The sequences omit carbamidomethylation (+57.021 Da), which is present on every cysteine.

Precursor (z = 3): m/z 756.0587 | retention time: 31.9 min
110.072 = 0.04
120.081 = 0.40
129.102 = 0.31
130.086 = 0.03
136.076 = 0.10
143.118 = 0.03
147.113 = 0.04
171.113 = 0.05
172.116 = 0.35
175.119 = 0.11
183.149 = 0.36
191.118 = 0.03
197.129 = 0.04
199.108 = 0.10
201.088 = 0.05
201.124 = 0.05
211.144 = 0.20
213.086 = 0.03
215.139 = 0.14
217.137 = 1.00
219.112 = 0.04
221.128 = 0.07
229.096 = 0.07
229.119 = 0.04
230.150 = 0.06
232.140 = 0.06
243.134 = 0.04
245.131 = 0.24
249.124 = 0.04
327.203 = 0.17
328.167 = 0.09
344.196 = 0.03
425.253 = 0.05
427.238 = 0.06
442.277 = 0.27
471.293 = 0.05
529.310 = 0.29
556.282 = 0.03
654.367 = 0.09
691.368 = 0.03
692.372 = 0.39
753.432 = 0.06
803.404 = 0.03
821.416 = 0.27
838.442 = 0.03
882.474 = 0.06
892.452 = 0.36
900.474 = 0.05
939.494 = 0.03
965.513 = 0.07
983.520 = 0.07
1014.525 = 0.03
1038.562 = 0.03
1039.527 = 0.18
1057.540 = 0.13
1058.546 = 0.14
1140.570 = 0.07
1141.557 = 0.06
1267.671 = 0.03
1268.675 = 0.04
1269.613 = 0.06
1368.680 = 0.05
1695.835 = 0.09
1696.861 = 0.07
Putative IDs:
1. MIPTKPMVVETFAEYSPLGR [confident]
Modified residues: none | Protein match: Elongation factor 1-alpha (L7YGV0) | Position in protein: 392-411
Peak assignments: 120.081 -> Imm-F | 136.076 -> Imm-Y | 143.118 -> internal LG-CO | 171.113 -> internal LG | 175.119 -> y1 | 183.149 -> internal IP-CO | 191.118 -> internal FA-CO | 199.108 -> internal PT | 201.088 -> internal AE | 201.124 -> internal VE-CO | 211.144 -> internal IP | 217.137 -> a2 | 219.112 -> internal FA | 221.128 -> internal TF-CO | 229.119 -> internal VE | 230.150 -> internal TK | 232.140 -> y2 | 245.131 -> b2 | 249.124 -> internal TF | 327.203 -> internal PTK | 328.167 -> internal PMV | 425.253 -> y4-NH3 | 427.238 -> internal PMVV | 442.277 -> y4 | 529.310 -> y5 | 556.282 -> internal PMVVE | 654.367 -> internal PTKPMV | 692.372 -> y6 | 803.404 -> y7-H2O | 821.416 -> y7 | 892.452 -> y8 | 1039.527 -> y9 | 1140.570 -> y10 | 1269.613 -> y11 | 1368.680 -> y12 | 1695.835 -> y15

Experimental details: Protein digestion was performed with trypsin. Note that the instrument was Q Exactive.